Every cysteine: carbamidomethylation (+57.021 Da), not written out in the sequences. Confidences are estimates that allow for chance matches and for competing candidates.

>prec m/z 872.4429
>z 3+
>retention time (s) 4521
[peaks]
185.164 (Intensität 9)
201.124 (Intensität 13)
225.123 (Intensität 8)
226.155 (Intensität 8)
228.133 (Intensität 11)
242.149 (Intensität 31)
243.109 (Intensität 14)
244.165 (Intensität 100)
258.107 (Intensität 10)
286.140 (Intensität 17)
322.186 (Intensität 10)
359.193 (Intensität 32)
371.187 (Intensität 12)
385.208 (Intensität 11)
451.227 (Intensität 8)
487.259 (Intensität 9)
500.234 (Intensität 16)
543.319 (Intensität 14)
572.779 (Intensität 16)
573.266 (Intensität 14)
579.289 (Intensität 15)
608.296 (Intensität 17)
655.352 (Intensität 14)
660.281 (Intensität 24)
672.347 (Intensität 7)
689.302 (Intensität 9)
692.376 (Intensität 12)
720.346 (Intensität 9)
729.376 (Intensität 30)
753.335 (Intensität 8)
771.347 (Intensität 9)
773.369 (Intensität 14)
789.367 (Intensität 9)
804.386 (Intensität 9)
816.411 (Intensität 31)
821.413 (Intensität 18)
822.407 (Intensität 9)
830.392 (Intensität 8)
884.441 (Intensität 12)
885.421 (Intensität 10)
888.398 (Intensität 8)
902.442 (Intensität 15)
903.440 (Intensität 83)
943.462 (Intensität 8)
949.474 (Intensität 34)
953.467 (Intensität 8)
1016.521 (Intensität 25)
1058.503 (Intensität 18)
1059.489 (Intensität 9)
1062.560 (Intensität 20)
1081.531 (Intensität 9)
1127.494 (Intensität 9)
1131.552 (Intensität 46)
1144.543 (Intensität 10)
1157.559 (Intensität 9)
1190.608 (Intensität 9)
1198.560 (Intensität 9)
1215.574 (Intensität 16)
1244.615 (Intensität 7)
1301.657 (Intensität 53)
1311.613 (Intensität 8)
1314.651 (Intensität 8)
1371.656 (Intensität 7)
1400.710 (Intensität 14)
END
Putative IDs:
1. LQEESTTLNQAVGLDISSGEAIDPK [99%]
Theoretical neutral mass: 2614.2974 Da | Cleavages seen: 18 of 24 | Source protein: T-complex protein 1 subunit zeta (100116924, A0A7M7G7V0) | Organism: Nasonia vitripennis | Neutral mass: 2614.307 Da | Order not shown by the fragments: L1-Q2, S5-T7, N9-Q10, A21-I22, P24-K25
Fragment matches: {"201.12": "int(IS)", "225.12": "b2-NH3", "226.16": "y2-H2O", "228.13": "int(LN)", "242.15": "b2", "243.11": "int(NQ)", "244.17": "y2", "258.11": "int(QE)", "286.14": "int(GLD)", "359.19": "y3", "371.19": "b3", "385.21": "int(VGLD)", "500.23": "b4", "543.32": "y5", "672.35": "y6", "729.38": "y7", "771.35": "b7-H2O", "789.37": "b7", "816.41": "y8", "884.44": "b8-H2O", "885.42": "b8-NH3", "902.44": "b8", "903.44": "y9", "1016.52": "y10", "1131.55": "y11", "1144.54": "b10", "1198.56": "b11-NH3", "1215.57": "b11", "1301.66": "y13", "1314.65": "b12", "1371.66": "b13", "1400.71": "y14"}

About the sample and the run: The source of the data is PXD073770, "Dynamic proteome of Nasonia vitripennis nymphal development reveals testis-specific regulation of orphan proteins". Organism of origin: Nasonia vitripennis. Protease used: trypsin. The instrument in this experiment was Q Exactive HF.